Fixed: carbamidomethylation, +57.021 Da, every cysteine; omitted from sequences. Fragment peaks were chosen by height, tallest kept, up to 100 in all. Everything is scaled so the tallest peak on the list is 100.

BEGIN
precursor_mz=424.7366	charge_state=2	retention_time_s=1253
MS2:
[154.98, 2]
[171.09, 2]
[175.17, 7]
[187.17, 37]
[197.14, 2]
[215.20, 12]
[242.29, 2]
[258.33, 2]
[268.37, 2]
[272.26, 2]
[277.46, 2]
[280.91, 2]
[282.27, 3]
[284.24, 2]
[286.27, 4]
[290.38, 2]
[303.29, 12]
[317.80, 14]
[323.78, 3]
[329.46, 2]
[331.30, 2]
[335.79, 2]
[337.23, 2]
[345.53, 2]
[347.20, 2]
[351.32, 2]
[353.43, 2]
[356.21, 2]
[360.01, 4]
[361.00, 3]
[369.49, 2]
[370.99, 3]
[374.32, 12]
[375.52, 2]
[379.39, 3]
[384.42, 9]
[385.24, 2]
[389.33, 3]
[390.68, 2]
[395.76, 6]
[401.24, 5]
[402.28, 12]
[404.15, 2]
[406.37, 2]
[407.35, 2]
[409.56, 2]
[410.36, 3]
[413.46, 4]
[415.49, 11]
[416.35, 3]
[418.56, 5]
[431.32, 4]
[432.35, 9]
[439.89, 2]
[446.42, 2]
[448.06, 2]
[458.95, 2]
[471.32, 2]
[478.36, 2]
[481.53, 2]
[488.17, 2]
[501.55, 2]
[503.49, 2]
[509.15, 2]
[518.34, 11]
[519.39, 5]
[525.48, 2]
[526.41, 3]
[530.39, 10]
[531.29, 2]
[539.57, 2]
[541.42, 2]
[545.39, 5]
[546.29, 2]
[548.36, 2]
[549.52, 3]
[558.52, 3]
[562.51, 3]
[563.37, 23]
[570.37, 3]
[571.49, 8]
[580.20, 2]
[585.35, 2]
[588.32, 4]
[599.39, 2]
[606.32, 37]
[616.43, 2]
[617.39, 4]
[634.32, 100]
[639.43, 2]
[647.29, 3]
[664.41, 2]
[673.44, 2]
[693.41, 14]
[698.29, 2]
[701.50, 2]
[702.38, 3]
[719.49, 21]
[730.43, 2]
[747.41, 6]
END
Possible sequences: {"TIAEMRK": "95%"}
Modified residues: none | Calculated mass: 847.4586 Da | Precursor mass error: +0.1 ppm | Intensity explained: 43% | Backbone bonds with an ion: 5 of 6 | Neutral mass: 847.459 Da | Residues whose order the peaks leave open: E4-M5
Peak assignments: 634.32 y5 | 187.17 a2 | 563.37 y4 | 317.80 y5++ | 215.20 b2 | 374.32 y6++ | 303.29 y2 | 518.34 a5 | 747.41 y6 | 545.39 y4-H2O | 617.39 y5-NH3 | 702.38 b6 | 197.14 b2-H2O

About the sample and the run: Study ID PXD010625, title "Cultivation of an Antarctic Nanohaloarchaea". Recorded for this sample: run type: fraction series; organism: Candidatus Nanohaloarchaeum antarcticus with Halorubrum lacusprofundi (enrichment co-culture); material: cells (whole cell protein extract); extract: SDS-PAGE gel slice, in-gel trypsin digest; fraction: gel slice 52-95 kDa. The enzyme used for digestion was trypsin. Spectra were acquired on Orbitrap Fusion Lumos. Fragment m/z values are accurate only to about 0.5.